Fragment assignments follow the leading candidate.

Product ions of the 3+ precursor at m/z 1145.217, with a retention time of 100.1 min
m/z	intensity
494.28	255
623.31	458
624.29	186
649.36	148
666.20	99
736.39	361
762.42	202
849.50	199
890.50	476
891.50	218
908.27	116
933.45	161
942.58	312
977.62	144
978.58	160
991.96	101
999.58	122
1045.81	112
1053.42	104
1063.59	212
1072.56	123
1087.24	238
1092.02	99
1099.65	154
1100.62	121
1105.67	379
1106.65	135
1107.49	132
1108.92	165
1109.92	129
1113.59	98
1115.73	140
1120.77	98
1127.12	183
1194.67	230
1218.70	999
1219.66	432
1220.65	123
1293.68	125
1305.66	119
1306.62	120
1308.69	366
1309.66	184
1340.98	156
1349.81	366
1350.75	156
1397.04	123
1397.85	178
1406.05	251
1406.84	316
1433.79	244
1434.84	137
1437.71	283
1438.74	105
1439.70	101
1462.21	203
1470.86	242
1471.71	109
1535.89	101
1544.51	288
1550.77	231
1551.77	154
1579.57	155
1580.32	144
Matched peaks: b8 1218.70, b5 890.50, y5 623.31, b8 isotope 1219.66, b7 1105.67, y11 1308.69, b21^2+ 1349.81, y6 736.39, b14^2+ 942.58, b24^2+ 1544.51, y12 1437.71, y4 494.28, b10 1433.79, b23^2+ 1470.86, y13 1550.77, y10 1194.67, b5 isotope 891.50, b16^2+ 1063.59, b4 762.42, y7 849.50, y5 isotope 624.29, y11 isotope 1309.66, b14-18^2+ 933.45, y8 978.58, y19-18^2+ 1099.65, y13 isotope 1551.77, b3 649.36, b6 977.62, b10 isotope 1434.84, b7 isotope 1106.65, b9 isotope 1306.62, b9 1305.66, y12 isotope 1438.74, b17^2+ 1120.77
Putative peptide: [TMTpro]-SQELQSQISQC[Trioxidation]NNALENSEELLEFATR
Estimated confidence: probable, 85%
Calculated mass: 3432.6276 Da; Intensity explained: 67%; Cleavages seen: 18 of 26

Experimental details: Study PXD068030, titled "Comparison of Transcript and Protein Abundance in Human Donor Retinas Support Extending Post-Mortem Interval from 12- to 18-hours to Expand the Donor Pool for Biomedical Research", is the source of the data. Material from Homo sapiens was analysed. Experimental condition: material: retina (macular punch inferior to fovea); mixed in multiplex: post-mortem interval 12 h and 18 h, 7 donors; fraction: high pH fraction 20% acetonitrile. The proteins had been digested by trypsin. Note that the data were acquired on Orbitrap Eclipse with CID fragmentation. Fragment m/z values are accurate only to about 0.5.